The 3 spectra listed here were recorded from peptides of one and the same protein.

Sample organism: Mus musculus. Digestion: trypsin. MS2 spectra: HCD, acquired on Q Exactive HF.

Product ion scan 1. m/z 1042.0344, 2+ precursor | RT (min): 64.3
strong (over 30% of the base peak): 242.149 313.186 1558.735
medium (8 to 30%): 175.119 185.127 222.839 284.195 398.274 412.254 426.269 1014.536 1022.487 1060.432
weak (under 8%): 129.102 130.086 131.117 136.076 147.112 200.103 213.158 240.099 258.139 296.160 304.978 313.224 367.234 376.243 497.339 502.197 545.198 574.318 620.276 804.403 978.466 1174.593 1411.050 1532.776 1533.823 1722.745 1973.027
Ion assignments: 147.112: y1, 574.318: y5, 804.403: y7, 1014.536: y9, 1558.735: y14, 242.149: b2, 313.186: b3, 426.269: b4, 129.102: y1-H2O, 130.086: y1-NH3, 313.224: y3-H2O, 296.160: b3-NH3, 398.274: a4, 185.127: internal AL, 200.103: internal QA, 213.158: internal LV, 284.195: internal ALV, 412.254: internal QALV, 545.198: internal PSAEC[Carbamidomethyl]
Likeliest peptide: LQALVPSAEC[Carbamidomethyl]PITEENLAK, confident

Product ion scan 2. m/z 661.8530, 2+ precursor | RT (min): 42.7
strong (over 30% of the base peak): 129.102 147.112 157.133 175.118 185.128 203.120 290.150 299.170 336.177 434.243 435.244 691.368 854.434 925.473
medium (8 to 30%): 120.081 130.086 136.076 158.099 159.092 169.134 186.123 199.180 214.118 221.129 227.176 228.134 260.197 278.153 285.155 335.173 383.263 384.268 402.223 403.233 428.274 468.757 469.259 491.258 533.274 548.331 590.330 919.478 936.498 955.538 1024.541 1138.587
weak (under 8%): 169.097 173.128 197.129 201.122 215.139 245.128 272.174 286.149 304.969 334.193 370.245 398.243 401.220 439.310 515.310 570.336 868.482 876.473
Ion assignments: 175.118: y1, 491.258: y4, 590.330: y5, 691.368: y6, 854.434: y7, 925.473: y8, 1024.541: y9, 1138.587: y10, 185.128: b2, 299.170: b3, 398.243: b4, 919.478: b9, 286.149: y2-NH3, 157.133: a2, 370.245: a4, 285.155: internal NVA, 136.076: imm Y
Likeliest peptide: ALNVAYTVSTQR, confident

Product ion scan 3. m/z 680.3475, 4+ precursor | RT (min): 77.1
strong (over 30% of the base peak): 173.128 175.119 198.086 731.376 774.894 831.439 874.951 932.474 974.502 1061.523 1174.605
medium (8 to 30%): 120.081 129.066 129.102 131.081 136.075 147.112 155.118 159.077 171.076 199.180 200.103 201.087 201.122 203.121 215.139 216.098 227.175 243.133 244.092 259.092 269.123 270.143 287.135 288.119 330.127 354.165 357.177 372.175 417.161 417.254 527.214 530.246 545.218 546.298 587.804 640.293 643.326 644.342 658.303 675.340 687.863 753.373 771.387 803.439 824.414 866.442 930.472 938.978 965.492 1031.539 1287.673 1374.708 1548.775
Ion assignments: 175.119: y1, 417.254: y3, 546.298: y4, 675.340: y5, 803.439: y6, 932.474: y7, 1061.523: y8, 1174.605: y9, 587.804: y9(2+), 1287.673: y10, 644.342: y10(2+), 1374.708: y11, 687.863: y11(2+), 731.376: y12(2+), 1548.775: y13, 774.894: y13(2+), 831.439: y14(2+), 874.951: y15(2+), 938.978: y16(2+), 974.502: y17(2+), 129.066: b2, 216.098: b3, 287.135: b4, 545.218: b6, 658.303: b7, 771.387: b8, 866.442: y15-NH3(2+), 930.472: y16-NH3(2+), 965.492: y17-H2O(2+), 198.086: b3-H2O, 269.123: b4-H2O, 527.214: b6-H2O, 640.293: b7-H2O, 753.373: b8-H2O, 824.414: b9-H2O, 131.081: internal AS-CO, 159.077: internal AS, 173.128: internal SL-CO, 199.180: internal LL-CO, 200.103: internal AQ, 201.087: internal AE, 201.122: internal SL, 215.139: internal EL-CO, 227.175: internal LL, 243.133: internal EL, 244.092: internal EN, 259.092: internal EE, 288.119: internal SAE, 330.127: internal AEE, 354.165: internal EEL-H2O, 372.175: internal EEL, 417.161: internal SAEE
Likeliest peptide: GASAEELLAQSLSSSLLEEKEENKR, confident

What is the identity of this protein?
Germinal-center associated nuclear protein (Mcm3ap, Q9WUU9).